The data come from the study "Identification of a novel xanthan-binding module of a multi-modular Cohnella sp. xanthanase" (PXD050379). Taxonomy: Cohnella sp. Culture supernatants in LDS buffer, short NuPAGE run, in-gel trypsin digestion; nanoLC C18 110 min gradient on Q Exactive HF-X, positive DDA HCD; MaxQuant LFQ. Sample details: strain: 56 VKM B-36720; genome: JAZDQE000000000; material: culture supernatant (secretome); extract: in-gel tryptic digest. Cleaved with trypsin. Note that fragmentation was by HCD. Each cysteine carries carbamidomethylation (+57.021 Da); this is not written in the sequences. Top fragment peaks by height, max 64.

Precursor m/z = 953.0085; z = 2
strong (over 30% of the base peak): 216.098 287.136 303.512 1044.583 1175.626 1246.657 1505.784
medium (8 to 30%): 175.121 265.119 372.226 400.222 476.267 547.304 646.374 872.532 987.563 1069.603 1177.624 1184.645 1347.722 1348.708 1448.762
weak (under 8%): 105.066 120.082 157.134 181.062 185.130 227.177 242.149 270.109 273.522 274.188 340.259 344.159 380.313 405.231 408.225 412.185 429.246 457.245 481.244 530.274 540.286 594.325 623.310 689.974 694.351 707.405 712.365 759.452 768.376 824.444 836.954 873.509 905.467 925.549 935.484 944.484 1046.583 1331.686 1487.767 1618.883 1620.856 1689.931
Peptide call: SQAIGTTAMGDLIVAAMVR
Probability correct: 0.99
PTMs: none
Monoisotopic mass: 1903.9860 Da
Explained intensity: 71%
Source protein: 3-isopropylmalate dehydrogenase (leuB, A0ABT6TKA6)
Protein positions: 341-359
Measured neutral mass: 1904.002 Da
Ions assigned:
287.136 b3
1505.784 y15
1044.583 y10
216.098 b2
1175.626 y11
1246.657 y12
1347.722 y13
547.304 y5
646.374 y6
372.226 a4
1448.762 y14
400.222 b4
987.563 y9
872.532 y8
476.267 y4
175.121 y1
759.452 y7
1618.883 y16
405.231 y3
712.365 b8-H2O
457.245 b5
1487.767 y15-H2O
227.177 int. LI
1689.931 y17
270.109 b3-NH3
944.484 parent-NH3^2
274.188 y2
429.246 a5
836.954 y17-NH3^2
157.134 int. AI-CO
185.130 int. AI
540.286 b6-H2O
242.149 int. AIG
530.274 y5-NH3